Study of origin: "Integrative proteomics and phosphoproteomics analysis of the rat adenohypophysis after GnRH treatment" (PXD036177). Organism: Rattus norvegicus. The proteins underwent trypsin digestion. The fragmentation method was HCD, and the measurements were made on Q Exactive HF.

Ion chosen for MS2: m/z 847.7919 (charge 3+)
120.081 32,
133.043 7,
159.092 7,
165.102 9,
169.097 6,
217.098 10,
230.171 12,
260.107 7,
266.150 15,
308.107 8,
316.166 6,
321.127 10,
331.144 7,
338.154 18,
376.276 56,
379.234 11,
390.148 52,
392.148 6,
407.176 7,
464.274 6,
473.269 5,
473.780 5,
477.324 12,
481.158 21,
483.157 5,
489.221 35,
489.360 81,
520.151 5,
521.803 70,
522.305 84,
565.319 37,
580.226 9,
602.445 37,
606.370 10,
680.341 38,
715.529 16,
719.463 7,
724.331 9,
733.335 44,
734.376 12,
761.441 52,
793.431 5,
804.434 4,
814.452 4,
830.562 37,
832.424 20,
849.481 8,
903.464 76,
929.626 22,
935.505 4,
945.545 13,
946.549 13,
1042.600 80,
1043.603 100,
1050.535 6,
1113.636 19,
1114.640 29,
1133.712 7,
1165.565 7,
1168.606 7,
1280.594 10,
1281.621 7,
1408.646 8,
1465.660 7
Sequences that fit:
1) (tmt)-AYTPVSSDDDQGFVDLIIK(tmt)	99%
Modified residues: a TMT 6/10/11-plex tag on the N-terminus and a TMT 6/10/11-plex tag on K19
Elemental formula: C109[13C]8H183N23[15N]2O37
Calculated mass: 2540.3416 Da
Precursor error: +4.8 ppm
Intensity explained: 32%
Backbone bonds with an ion: 15 of 18
Neutral mass: 2540.354 Da
Order taken from the database: A1-Y2, P4-V5
Peak labels: 120.081 = imm. F, 230.171 = intact tag, 376.276 = y1, 464.274 = b2, 489.360 = y2, 565.319 = b3, 602.445 = y3, 715.529 = y4, 761.441 = b5, 830.562 = y5, 929.626 = y6, 935.505 = b7, 1050.535 = b8, 1133.712 = y8, 1165.565 = b9, 1280.594 = b10, 1408.646 = b11, 1465.660 = b12